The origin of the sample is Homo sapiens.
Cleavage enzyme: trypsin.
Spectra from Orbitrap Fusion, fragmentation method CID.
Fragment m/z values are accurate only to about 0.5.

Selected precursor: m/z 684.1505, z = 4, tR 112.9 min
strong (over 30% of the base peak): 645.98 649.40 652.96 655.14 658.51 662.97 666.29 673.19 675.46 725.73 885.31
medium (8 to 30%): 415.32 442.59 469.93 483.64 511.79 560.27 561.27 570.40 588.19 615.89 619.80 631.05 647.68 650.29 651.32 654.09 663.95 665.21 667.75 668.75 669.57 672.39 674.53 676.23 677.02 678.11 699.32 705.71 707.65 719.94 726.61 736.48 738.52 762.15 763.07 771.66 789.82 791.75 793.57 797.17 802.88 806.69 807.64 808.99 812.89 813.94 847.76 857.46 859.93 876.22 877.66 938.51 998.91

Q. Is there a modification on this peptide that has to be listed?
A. Yes, this peptide has a TMT 6/10/11-plex tag on the N-terminus and a TMT 6/10/11-plex tag on K22.

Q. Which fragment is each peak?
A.
* 560.27 = y3
* 673.19 = y4
* 938.51 = y7
* 812.89 = y13^2
* 885.31 = y15^2
* 666.29 = y17^3
* 570.40 = b3
* 738.52 = b5
* 725.73 = b19^3
* 649.40 = b4-H2O
* 650.29 = b4-H2O isotope

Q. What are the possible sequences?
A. [TMT6plex]-VLQPANLGSTLTPHHPPALPSK[TMT6plex]
P(correct): 99%